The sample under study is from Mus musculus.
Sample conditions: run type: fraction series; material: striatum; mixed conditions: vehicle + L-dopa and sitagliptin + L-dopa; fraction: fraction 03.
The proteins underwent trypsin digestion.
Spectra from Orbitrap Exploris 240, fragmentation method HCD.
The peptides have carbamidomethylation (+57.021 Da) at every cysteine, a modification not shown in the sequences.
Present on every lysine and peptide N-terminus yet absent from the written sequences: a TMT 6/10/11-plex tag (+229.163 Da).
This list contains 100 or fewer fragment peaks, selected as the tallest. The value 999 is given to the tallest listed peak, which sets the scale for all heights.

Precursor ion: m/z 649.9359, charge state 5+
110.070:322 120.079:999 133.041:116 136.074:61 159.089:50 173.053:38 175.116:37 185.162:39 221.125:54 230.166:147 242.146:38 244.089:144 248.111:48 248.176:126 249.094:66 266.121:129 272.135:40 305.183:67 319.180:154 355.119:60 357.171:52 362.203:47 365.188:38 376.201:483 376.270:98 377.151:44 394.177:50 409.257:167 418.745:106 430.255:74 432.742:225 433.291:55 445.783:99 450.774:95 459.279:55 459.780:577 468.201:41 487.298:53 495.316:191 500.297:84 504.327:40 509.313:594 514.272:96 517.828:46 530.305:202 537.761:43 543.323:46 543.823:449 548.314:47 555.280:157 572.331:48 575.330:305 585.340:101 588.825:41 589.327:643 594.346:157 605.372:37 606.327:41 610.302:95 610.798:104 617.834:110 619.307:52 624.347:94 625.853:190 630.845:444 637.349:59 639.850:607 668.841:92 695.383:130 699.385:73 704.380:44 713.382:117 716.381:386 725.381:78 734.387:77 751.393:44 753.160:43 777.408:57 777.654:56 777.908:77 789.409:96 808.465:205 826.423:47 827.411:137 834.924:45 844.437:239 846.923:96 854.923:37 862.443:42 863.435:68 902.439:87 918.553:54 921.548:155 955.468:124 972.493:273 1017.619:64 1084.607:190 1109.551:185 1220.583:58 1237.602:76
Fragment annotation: none made
Proposed sequence: unidentified
Neutral mass: 3244.643 Da